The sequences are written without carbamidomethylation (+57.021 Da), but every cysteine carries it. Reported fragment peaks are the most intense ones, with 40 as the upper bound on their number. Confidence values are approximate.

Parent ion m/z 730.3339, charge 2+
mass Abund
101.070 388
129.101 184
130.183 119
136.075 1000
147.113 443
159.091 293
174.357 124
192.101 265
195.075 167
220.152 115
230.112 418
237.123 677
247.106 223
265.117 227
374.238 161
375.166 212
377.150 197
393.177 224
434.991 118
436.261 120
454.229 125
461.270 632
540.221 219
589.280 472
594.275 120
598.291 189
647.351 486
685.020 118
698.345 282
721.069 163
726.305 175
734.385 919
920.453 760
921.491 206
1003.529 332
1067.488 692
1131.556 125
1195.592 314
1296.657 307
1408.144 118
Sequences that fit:
1) YTQM[Oxidation]WSWSNIK	confident, 99%
Calculated mass: 1458.6602 Da; Error: -4.8 ppm; Backbone bonds with an ion: 8 of 10; Protein: Intermembrane lipid transfer protein VPS13C (VPS13C, Q709C8); Position in protein: 389-399; Species: Homo sapiens
Fragment annotation: immonium Q 101.07, y1-H2O 129.10, immonium Y 136.08, y1 147.11, immonium W 159.09, internal TQ 230.11, a2 237.12, b2-H2O 247.11, b2 265.12, y3 374.24, b3-H2O 375.17, internal TQM[Oxidation] 377.15, b3 393.18, y4 461.27, b4 540.22, y9-H2O++ 589.28, y9++ 598.29, y5 647.35, b5 726.31, y6 734.39, y7 920.45, y8 1067.49, y9-CH4SO 1131.56

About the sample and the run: Organism of origin: Homo sapiens. The digest was prepared with trypsin. Which fragmentation method? HCD.